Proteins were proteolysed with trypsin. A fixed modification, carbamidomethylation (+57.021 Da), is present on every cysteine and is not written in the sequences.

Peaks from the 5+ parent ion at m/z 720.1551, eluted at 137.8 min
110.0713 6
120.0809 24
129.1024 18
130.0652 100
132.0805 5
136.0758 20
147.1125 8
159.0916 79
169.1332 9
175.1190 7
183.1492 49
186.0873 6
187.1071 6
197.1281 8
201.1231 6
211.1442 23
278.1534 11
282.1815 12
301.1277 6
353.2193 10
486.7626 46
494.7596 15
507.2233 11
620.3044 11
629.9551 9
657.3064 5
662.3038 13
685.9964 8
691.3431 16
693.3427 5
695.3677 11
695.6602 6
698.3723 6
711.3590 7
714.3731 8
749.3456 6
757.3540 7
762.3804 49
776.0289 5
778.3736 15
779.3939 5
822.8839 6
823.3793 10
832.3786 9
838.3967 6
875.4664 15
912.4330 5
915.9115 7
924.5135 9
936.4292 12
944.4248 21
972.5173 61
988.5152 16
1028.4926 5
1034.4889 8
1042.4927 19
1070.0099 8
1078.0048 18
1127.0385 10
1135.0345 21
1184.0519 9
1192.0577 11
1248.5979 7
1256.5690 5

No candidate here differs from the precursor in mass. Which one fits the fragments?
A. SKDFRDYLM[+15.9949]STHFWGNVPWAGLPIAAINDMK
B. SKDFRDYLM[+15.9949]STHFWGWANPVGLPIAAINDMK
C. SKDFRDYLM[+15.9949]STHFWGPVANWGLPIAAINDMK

The answer is C. Per candidate, the matched b and y ions number 16 for A, 16 for B and 18 for C.

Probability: 99%
Ion assignments: H immonium (110.0713), F immonium (120.0809), y1-H2O (129.1024), Y immonium (136.0758), y1 (147.1125), W immonium (159.0916), int PV-CO (169.1332), int LP-CO (183.1492), int AN (186.0873), int PV (197.1281), int LP (211.1442), y2 (278.1534), int PIA (282.1815), int NW (301.1277), int PIAA (353.2193), y9(2+) (486.7626), y4 (507.2233), y5 (620.3044), b15(3+) (629.9551), b16(3+) (662.3038), y6 (691.3431), y7 (762.3804), b13(2+) (822.8839), b13(2+) iso1 (823.3793), y8 (875.4664), b14(2+) (915.9115), b15(2+) (944.4248), y9 (972.5173), b17(2+) (1042.4927), b18(2+) (1078.0048), b19(2+) (1135.0345), b21(2+) (1256.5690)